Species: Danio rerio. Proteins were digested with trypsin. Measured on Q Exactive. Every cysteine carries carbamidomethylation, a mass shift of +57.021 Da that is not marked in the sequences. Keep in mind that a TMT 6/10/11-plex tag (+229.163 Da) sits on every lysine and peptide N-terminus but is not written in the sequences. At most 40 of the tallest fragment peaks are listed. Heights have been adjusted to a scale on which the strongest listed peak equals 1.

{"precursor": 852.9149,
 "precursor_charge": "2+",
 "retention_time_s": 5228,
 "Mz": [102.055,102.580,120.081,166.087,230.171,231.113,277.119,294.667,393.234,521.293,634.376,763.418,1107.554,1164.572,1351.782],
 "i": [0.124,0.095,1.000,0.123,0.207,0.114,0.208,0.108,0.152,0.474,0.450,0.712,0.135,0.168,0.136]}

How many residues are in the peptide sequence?
Its length is 12 residues.

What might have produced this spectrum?
YQLESQEGFVEF
Confidence: high

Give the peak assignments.
ion	m/z
y1	166.09
b1	393.23
b2	521.29
b3	634.38
b4	763.42
b7	1107.55
b8	1164.57
y2-18	277.12
immonium E	102.06
immonium F	120.08
cleaved tag	230.17

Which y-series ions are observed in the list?
y1.

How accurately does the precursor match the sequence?
Since the calculated m/z is 852.9196, the error works out to -5.5 ppm.

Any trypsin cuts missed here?
None were missed.